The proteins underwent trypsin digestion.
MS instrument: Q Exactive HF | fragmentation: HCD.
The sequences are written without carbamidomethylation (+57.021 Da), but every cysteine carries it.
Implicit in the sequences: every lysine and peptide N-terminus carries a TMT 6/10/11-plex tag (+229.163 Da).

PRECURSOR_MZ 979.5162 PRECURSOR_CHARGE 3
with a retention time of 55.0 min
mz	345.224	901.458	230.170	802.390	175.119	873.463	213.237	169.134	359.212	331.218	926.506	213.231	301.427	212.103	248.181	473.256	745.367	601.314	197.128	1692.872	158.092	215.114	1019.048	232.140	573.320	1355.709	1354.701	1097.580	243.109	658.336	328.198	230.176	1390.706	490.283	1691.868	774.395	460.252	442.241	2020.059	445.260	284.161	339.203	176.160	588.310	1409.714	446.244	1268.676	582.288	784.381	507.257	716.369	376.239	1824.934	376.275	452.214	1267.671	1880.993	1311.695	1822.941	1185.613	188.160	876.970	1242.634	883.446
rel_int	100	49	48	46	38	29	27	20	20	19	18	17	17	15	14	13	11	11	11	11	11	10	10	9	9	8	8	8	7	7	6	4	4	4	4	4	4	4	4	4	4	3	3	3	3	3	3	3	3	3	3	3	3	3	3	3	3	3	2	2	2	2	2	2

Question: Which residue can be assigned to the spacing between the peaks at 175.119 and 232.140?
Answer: The gap comes to 57.021. The residue that fits is glycine (G), residue mass 57.021.

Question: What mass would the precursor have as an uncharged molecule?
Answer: 2935.527 Da, i.e. (m/z − 1.00728) × 3.

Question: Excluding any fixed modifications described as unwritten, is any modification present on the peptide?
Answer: Nope.

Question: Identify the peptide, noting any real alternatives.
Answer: ENQGSGVPVSGPNLSTTRPIQQDLGR - near certain

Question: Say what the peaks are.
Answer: 175.119 y1+, 232.140 y2+, 345.224 y3+, 460.252 y4+, 588.310 y5+, 716.369 y6+, 926.506 y8+, 876.970 y16++, 359.212 b1+, 473.256 b2+, 601.314 b3+, 658.336 b4+, 745.367 b5+, 802.390 b6+, 901.458 b7+, 1097.580 b9+, 158.092 y1-NH3+, 215.114 y2-NH3+, 328.198 y3-NH3+, 442.241 y4-H2O+, 1267.671 y11-NH3+, 1354.701 y12-NH3+, 1822.941 y17-NH3+, 784.381 b6-H2O+, 883.446 b7-H2O+, 331.218 a1+, 445.260 a2+, 573.320 a3+, 774.395 a6+, 873.463 a7+, 169.134 internal-VP-CO, 197.128 internal-VP, 212.103 internal-PN, 243.109 internal-NQ, 284.161 internal-PVS, 339.203 internal-PIQ, 582.288 internal-PIQQD, 230.170 cleaved tag, 1268.676 y11-NH3+ isotope, 1355.709 y12-NH3+ isotope

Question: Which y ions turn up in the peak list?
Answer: y1, y2, y3, y4, y5, y6, y8 and y16.